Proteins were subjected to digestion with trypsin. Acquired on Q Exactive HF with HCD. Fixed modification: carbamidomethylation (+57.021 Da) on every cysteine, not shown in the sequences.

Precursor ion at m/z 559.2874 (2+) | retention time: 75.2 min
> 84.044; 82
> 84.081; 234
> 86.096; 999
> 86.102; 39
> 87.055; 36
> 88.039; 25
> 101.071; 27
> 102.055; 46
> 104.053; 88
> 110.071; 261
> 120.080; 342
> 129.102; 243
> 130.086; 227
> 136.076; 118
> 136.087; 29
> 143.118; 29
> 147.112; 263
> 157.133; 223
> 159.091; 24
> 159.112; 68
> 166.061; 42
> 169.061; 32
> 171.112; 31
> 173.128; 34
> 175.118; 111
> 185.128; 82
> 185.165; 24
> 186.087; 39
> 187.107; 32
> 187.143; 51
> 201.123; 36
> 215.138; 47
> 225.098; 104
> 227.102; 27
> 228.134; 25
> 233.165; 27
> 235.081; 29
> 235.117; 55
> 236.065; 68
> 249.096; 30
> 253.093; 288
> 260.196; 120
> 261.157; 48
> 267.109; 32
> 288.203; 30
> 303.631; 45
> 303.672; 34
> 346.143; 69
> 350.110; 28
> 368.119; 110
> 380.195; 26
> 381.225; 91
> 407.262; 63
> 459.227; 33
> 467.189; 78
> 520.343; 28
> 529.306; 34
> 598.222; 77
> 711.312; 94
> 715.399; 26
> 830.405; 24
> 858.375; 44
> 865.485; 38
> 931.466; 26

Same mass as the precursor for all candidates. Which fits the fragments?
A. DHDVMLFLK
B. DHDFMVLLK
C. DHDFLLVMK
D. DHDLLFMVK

The peptide is DHDVMLFLK (A). Per candidate, the matched b and y ions number 11 for A, 6 for B, 4 for C and 4 for D.

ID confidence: very strong, 99%
Peaks accounted for:
84.081 → imm. K-NH3
86.096 → imm. L/I
88.039 → a1
104.053 → imm. M
110.071 → imm. H
120.080 → imm. F
129.102 → y1-H2O
130.086 → y1-NH3
147.112 → y1
225.098 → a2
233.165 → internal LF-CO
235.081 → b2-H2O
253.093 → b2
260.196 → y2
261.157 → internal LF
346.143 → internal DVM
350.110 → b3-H2O
368.119 → b3
407.262 → y3
459.227 → internal DVML
467.189 → b4
520.343 → y4
598.222 → b5
711.312 → b6
858.375 → b7
865.485 → y7